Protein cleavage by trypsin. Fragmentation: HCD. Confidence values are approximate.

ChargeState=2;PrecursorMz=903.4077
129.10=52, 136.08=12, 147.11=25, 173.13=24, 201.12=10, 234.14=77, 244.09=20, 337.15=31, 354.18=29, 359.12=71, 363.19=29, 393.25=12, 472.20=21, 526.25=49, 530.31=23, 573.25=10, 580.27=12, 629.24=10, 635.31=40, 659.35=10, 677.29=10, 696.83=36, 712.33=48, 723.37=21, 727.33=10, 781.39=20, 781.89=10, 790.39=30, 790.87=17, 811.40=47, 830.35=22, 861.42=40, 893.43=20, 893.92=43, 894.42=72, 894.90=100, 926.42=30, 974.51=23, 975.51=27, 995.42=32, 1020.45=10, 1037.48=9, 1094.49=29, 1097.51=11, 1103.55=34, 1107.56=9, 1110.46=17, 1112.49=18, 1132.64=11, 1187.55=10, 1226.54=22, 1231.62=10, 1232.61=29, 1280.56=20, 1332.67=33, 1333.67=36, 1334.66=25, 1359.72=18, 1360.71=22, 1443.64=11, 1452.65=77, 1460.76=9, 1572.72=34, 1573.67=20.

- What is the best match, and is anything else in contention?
  (pyro)-QNKPENWDVWYESK
Reliability: 0.99
Alternative assignments: none

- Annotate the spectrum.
  m/z 147.11: y1 +K
m/z 234.14: y2 +S
m/z 363.19: y3 +E
m/z 526.25: y4 +Y
m/z 712.33: y5 +W
m/z 811.40: y6 +V
m/z 926.42: y7 +D
m/z 1226.54: y9 +NW
m/z 1452.65: y11 +PE
m/z 790.87: y12++ +K
m/z 354.18: b3 +(pyro)-QNK
m/z 580.27: b5 +PE
m/z 995.42: b8 +NWD
m/z 1094.49: b9 +V
m/z 1280.56: b10 +W
m/z 1443.64: b11 +Y
m/z 830.35: b13++ +ES
m/z 129.10: y1-H2O
m/z 337.15: b3-NH3
m/z 677.29: b6-NH3
m/z 894.90: p-NH3++
m/z 244.09: EN internal
m/z 136.08: imm(Y)

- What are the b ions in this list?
  b3, b5, b8, b9, b10, b11 and b13.

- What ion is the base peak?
  m/z 894.90 is identified as p-NH3++, representing the whole peptide after loss of ammonia.